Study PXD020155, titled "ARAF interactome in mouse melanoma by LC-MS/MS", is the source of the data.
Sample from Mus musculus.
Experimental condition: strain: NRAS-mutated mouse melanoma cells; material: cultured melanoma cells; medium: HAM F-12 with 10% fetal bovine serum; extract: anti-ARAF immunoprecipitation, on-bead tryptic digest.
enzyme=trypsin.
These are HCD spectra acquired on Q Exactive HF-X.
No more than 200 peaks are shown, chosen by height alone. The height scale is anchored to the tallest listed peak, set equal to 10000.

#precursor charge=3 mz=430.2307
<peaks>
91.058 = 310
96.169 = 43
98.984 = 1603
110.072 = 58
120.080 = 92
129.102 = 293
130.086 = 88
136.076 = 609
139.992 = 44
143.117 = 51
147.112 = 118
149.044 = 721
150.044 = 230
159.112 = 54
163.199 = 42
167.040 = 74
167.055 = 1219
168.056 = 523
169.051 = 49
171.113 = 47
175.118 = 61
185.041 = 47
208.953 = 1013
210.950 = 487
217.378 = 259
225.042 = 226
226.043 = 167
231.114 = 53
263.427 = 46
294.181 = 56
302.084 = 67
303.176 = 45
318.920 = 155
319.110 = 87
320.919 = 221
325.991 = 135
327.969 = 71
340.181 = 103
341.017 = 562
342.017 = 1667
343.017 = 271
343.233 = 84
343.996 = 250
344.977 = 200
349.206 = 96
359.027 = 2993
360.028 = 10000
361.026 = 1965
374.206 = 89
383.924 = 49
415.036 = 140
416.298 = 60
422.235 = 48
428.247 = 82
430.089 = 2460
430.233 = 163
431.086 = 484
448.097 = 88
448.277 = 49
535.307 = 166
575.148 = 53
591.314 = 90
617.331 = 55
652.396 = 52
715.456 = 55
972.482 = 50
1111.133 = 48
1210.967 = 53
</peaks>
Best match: KAVEYYSVTTK - 0.60; else something unlisted - 0.40
Fragment ions: 136.08 -> imm. Y, 129.10 -> y1-H2O, 535.31 -> y5, 430.23 -> precursor^3+, 147.11 -> y1, 349.21 -> y3, 591.31 -> b5, 130.09 -> y1-NH3, 428.25 -> b4, 972.48 -> y8-H2O, 448.28 -> y4